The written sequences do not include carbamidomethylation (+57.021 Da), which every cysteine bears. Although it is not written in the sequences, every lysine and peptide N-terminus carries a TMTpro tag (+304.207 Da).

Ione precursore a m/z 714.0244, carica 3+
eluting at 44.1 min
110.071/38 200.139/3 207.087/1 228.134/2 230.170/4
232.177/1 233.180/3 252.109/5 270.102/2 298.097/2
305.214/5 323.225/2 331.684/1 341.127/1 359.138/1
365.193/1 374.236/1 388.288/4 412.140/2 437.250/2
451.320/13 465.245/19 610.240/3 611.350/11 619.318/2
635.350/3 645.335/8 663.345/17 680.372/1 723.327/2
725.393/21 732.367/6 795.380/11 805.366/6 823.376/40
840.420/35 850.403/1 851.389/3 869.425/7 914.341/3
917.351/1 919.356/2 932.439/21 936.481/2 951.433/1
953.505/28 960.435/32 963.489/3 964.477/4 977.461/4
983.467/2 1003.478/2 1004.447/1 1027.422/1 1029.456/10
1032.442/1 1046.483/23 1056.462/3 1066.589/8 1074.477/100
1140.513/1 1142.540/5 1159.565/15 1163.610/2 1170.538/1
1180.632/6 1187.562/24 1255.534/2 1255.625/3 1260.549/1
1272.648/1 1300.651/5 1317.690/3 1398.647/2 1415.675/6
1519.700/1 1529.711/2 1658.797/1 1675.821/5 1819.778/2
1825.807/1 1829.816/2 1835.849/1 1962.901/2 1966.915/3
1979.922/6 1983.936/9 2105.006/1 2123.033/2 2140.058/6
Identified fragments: 110.071 [imm(H)], 200.139 [int NI-28], 228.134 [int NI], 252.109 [int HN], 270.102 [int CH-28], 298.097 [int CH], 305.214 [cleaved tag], 341.127 [int PTC-18], 359.138 [int PTC], 365.193 [int HNI], 412.140 [int CHN], 437.250 [a1], 451.320 [y1], 465.245 [b1], 610.240 [int PTCHN], 611.350 [y2], 635.350 [a3], 645.335 [b3-18], 663.345 [b3], 723.327 [int PTCHNI], 725.393 [y3], 795.380 [a4], 805.366 [b4-18], 823.376 [b4], 840.420 [y4], 932.439 [a5], 936.481 [y5-17], 953.505 [y5], 960.435 [b5], 1046.483 [a6], 1056.462 [b6-18], 1066.589 [y6], 1074.477 [b6], 1159.565 [a7], 1163.610 [y7-17], 1170.538 [b7-17], 1180.632 [y7], 1187.562 [b7], 1272.648 [a8], 1300.651 [b8], 1317.690 [y8], 1398.647 [b9-17], 1415.675 [b9], 1529.711 [b10], 1658.797 [y11-17], 1675.821 [y11], 2140.058 [precursor]
What it could be:
  CPTCHNIIDNCK, almost certain, 99%
Molecular formula: C76[13C]14H148N22[15N]4O27S3; Error: -0.3 ppm; Bonds covered: 10 of 11; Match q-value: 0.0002; Taxon: Rattus norvegicus; Measured neutral mass: 2139.051 Da; Order not shown by the fragments: P2-T3

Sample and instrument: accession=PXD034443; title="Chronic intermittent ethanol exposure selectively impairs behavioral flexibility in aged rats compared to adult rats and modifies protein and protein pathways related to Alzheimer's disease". Taxonomy: Rattus norvegicus. Conditions of this sample: material: hippocampus; time: young adult (8 weeks old at start); tmt mix: ethanol gavage and water gavage rats; fraction: 2. Protease for the digest: trypsin. The spectra were recorded on Q Exactive HF.